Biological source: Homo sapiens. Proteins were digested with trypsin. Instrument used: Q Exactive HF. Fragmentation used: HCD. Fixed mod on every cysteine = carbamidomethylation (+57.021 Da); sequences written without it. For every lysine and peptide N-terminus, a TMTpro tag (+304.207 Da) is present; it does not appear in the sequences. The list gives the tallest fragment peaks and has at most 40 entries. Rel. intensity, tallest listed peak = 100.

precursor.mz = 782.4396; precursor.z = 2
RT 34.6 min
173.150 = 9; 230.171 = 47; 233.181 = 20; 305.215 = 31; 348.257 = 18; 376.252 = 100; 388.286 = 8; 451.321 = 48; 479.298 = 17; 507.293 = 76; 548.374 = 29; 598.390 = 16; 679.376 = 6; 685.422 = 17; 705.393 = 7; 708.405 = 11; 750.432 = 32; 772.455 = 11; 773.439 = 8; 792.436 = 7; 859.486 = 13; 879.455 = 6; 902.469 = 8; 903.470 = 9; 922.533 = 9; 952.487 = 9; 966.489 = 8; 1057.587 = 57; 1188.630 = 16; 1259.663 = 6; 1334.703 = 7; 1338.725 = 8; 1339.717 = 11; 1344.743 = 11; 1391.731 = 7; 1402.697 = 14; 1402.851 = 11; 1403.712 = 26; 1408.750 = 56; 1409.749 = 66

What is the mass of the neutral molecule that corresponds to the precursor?
Neutral mass = 2 × (m/z − 1.00728) = 1562.865 Da.

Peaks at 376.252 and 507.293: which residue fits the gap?
Observed difference: 131.041. Matching residue: methionine (M). Residue mass: 131.040.

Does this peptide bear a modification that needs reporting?
The answer is no.

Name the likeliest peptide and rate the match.
AMPTSSSFK (confidence 0.99)

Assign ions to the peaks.
  376.252 b1
  507.293 b2
  1057.587 y7
  451.321 y1
  305.215 tag ion
  348.257 a1
  479.298 a2
  685.422 y3
  598.390 y2
  1188.630 y8
  859.486 y5
  772.455 y4
  966.489 b7
  773.439 parent-H2O(2+)
  705.393 b4
  879.455 b6